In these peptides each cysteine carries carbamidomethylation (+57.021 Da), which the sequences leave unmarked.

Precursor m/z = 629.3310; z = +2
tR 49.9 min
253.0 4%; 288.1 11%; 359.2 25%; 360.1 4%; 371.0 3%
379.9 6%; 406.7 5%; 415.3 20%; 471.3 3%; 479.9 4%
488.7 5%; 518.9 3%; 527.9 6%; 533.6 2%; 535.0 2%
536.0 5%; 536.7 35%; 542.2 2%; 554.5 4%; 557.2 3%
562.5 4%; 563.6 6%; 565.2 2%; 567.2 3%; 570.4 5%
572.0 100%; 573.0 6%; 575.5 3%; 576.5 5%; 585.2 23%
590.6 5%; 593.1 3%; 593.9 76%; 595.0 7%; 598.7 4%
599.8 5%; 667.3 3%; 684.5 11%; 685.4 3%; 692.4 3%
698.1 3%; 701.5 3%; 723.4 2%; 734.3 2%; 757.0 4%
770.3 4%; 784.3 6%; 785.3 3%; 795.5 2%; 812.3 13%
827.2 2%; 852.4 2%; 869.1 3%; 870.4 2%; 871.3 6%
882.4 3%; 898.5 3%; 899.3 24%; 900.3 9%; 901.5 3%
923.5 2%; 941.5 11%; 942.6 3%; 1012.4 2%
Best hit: DAIEQGRELRA
Reliability: 99%
Mods: none; Molecular formula: C51H88N18O19; Monoisotopic mass: 1256.6473 Da; Precursor error: +0.1 ppm; Explained intensity: 54%; Bond coverage: 8 of 10; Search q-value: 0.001; Organism: Schizosaccharomyces pombe; Measured neutral mass: 1256.647 Da; Order taken from the database: I3-E4, G6-R7
Ion assignments: {"359.2": "y3", "701.5": "y6", "415.3": "y7++", "536.7": "y9++", "572.0": "y10++", "557.2": "b5", "770.3": "b7", "899.3": "b8", "1012.4": "b9", "585.2": "b10++", "684.5": "y6-NH3", "812.3": "y7-NH3", "941.5": "y8-NH3", "882.4": "b8-NH3", "360.1": "y3 isotope", "685.4": "y6-NH3 isotope", "900.3": "b8 isotope", "942.6": "y8-NH3 isotope"}

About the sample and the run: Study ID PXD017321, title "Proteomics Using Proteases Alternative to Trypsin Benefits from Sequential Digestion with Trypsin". This one is from Schizosaccharomyces pombe OY26. Sample details: strain: oy26; material: whole cell lysate; extract: in-gel digest with AspN. Enzyme: Asp-N. Which instrument and fragmentation? LTQ Orbitrap Elite and CID. Low-resolution MS/MS; allow 0.5 m/z on fragment masses.